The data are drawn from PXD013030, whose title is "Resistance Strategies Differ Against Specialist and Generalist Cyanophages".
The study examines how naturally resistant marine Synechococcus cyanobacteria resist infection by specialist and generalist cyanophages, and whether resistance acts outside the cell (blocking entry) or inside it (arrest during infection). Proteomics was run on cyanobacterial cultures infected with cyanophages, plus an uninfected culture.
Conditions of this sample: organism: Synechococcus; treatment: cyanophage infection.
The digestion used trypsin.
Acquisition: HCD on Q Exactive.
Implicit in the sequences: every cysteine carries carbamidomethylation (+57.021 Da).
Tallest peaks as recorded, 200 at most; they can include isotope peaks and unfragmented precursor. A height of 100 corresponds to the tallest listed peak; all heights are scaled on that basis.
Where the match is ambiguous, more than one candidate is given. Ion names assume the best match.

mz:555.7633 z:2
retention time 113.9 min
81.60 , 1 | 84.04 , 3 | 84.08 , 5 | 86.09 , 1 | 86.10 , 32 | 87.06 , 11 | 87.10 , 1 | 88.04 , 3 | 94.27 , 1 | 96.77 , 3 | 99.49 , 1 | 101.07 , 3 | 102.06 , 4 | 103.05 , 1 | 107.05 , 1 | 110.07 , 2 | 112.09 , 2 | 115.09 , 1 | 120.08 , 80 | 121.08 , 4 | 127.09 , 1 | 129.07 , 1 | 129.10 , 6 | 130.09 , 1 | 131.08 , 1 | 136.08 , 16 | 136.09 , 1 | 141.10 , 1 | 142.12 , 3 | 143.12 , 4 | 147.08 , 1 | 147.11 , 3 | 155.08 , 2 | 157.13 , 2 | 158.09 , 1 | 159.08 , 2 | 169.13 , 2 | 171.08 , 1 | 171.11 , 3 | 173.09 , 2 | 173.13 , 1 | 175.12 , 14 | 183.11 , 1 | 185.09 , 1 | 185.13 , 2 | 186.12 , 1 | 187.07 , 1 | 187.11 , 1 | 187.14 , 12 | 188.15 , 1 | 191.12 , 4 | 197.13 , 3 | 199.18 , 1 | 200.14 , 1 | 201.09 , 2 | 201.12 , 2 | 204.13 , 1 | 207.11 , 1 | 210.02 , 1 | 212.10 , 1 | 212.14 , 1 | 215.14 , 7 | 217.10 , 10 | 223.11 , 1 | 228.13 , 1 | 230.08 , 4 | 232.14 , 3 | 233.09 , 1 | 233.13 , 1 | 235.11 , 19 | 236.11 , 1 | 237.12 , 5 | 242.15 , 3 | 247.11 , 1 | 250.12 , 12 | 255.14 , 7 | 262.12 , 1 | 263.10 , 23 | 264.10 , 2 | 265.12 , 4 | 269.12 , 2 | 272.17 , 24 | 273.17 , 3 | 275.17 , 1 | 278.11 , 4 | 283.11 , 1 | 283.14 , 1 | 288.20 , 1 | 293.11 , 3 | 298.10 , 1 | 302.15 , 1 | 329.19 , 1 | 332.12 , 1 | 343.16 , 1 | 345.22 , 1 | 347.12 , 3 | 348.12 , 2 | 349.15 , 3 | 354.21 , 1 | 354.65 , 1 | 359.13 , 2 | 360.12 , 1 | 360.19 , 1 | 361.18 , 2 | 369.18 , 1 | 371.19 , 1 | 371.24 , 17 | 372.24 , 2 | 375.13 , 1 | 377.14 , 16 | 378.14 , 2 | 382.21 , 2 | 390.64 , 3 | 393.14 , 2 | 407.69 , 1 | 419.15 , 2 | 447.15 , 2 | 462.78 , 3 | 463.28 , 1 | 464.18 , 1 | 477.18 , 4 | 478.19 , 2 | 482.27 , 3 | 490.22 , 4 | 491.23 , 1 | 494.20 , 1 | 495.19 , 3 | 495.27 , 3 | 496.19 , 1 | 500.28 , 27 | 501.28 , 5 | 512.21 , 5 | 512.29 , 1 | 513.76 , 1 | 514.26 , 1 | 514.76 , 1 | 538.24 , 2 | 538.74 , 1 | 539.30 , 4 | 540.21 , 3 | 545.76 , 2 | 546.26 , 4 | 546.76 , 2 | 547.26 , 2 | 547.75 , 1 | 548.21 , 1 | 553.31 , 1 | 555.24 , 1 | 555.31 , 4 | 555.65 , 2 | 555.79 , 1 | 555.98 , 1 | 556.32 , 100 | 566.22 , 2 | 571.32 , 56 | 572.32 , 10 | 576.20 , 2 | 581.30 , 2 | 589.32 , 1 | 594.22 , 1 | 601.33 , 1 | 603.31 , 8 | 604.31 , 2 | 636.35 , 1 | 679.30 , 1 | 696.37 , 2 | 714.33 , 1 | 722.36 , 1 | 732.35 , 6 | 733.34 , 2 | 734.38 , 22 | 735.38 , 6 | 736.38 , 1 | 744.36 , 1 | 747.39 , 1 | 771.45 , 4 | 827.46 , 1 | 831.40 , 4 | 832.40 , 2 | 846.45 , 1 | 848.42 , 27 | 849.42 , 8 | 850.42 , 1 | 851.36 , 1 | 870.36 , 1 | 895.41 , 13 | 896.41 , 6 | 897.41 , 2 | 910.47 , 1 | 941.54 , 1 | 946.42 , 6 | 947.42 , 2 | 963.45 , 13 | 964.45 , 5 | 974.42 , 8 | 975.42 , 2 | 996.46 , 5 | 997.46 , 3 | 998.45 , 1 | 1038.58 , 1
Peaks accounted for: 120.08 immonium F, 571.32 y5+, 500.28 y4+, 848.42 y7+, 272.17 y2+, 263.10 b2+, 734.38 y6+, 235.11 a2+, 371.24 y3+, 136.08 immonium Y, 377.14 b3+, 175.12 y1+, 963.45 y8+, 250.12 internal-NY-CO, 87.06 immonium N, 572.32 y5+ isotope, 849.42 y7+ isotope, 255.14 y2-NH3+, 946.42 y8-NH3+, 735.38 y6+ isotope, 512.21 a4+, 501.28 y4+ isotope, 964.45 y8+ isotope, 278.11 internal-NY, 831.40 y7-NH3+, 230.08 internal-DN, 121.08 immonium F isotope, 102.06 immonium E, 349.15 a3+, 88.04 immonium D, 197.13 internal-VP, 84.04 immonium E-H2O, 482.27 y4-H2O+, 540.21 b4+, 273.17 y2+ isotope, 372.24 y3+ isotope, 947.42 y8-NH3+ isotope, 264.10 b2+ isotope, 169.13 internal-VP-CO, 359.13 b3-H2O+, 393.14 internal-DNY, 832.40 y7-NH3+ isotope, 173.09 internal-AE-CO, 112.09 immonium R-NH3, 201.09 internal-AE, 158.09 y1-NH3+, 236.11 a2+ isotope, 553.31 y5-H2O+, 354.21 y3-NH3+, 736.38 y6+ 2nd isotope, 850.42 y7+ 2nd isotope, 360.12 b3-NH3+, 464.18 internal-DNYA, 594.22 b5-NH3+
Putative peptide: FDNYAEVPR 99%
Mods: none
Calculated mass: 1109.5142 Da
Share of listed intensity explained: 54%
Bonds covered: 8 of 8
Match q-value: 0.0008
Termini: one end was not made by the enzyme